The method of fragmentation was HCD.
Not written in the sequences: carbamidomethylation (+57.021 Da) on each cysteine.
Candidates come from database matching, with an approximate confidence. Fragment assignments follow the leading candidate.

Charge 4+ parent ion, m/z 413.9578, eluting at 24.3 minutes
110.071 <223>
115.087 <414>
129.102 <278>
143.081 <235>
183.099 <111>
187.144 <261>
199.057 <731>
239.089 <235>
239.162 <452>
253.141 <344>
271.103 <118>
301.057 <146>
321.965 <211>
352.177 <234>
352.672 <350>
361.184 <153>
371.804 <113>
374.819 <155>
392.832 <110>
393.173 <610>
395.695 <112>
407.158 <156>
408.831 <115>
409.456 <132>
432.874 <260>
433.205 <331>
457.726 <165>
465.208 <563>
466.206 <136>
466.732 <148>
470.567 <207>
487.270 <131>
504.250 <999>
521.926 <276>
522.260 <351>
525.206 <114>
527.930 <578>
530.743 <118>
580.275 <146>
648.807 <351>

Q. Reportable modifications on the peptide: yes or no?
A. No reportable modification.

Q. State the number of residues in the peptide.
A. Length: 15 residues.

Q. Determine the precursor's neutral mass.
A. Take the m/z, subtract 1.00728, multiply what remains by 4, and you get 1651.802 Da.

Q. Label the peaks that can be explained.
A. y_2 271.103, y_4 465.208, y_6 2+ 361.184, y_9 2+ 530.743, y_10 2+ 580.275, y_11 2+ 648.807, y_11 3+ 432.874, y_12 3+ 470.567, y_13 3+ 504.250, y_14 3+ 527.930, b_2 143.081, b_9 2+ 466.732, y_6-H2O 2+ 352.177, y_6-NH3 2+ 352.672, b_9-H2O 2+ 457.726, a_2 115.087, prec-H2O 4+ 409.456, H immonium 110.071, y_11 3+ M+1 433.205

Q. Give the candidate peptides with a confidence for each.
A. AATLHVHSDQKPPHD
Posterior probability: 0.99

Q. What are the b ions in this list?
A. b2 and b9.

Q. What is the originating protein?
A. Protein cordon-bleu (COBL, O75128), residues 28 to 42.